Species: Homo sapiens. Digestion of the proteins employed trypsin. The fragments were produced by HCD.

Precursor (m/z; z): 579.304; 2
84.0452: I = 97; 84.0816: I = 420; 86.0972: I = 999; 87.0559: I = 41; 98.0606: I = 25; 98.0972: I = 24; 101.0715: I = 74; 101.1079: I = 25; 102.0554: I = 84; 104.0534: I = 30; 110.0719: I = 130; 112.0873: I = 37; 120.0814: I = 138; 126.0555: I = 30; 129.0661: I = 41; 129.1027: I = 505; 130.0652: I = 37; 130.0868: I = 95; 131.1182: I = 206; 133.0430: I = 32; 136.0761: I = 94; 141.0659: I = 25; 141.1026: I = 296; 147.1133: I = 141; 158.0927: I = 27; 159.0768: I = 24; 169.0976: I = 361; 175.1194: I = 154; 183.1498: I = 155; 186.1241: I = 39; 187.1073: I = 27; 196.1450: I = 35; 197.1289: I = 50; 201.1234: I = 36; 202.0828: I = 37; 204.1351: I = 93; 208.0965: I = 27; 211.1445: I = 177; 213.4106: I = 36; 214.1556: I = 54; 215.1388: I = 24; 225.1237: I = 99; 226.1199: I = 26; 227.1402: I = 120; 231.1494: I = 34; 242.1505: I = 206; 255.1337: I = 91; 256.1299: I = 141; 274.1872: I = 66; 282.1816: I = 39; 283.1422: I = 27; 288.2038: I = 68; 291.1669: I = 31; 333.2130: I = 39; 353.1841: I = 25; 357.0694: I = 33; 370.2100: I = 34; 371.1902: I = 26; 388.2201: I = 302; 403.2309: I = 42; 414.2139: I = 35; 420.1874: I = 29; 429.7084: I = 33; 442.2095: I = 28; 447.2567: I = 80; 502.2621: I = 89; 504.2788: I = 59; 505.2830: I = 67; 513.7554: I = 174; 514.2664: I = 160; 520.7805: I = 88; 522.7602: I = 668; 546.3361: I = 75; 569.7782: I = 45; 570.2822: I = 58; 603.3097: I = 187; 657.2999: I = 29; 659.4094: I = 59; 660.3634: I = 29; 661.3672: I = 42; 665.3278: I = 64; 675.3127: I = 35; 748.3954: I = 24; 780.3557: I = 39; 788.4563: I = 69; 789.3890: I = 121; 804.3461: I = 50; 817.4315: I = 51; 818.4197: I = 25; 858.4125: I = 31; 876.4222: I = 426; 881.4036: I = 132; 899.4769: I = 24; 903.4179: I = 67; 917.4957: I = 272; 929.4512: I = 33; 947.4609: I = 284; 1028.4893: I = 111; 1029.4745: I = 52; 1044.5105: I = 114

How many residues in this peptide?
It contains 11 residues.

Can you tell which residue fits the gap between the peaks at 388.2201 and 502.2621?
gap=114.0420; residue=asparagine (N); residue mass=114.0429

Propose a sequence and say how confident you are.
IPASWTNPSGK 99%

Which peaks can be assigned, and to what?
84.0816,immonium K-17
86.0972,immonium L/I
87.0559,immonium N
101.1079,immonium K
129.1027,y1-18
130.0868,y1-17
141.0659,int. AS-18
141.1026,int. PA-28
147.1133,y1
159.0768,int. AS
169.0976,int. PA
183.1498,a2
186.1241,y2-18
187.1073,y2-17
204.1351,y2
211.1445,b2
256.1299,int. PAS
282.1816,b3
291.1669,y3
370.2100,y4-18
371.1902,y4-17
388.2201,y4
429.7084,y8-18^2+
442.2095,int. PASW
502.2621,y5
513.7554,y10-18^2+
522.7602,y10^2+
603.3097,y6
657.2999,int. PASWTN
789.3890,y7
858.4125,y8-18
876.4222,y8
929.4512,y9-18
947.4609,y9
1044.5105,y10
Probably co-isolated: KFTDFDEVR (2+, m/z 578.79): y1 175.1194, y2 274.1872, y3 403.2309, y5 665.3278, y6 780.3557, y7 881.4036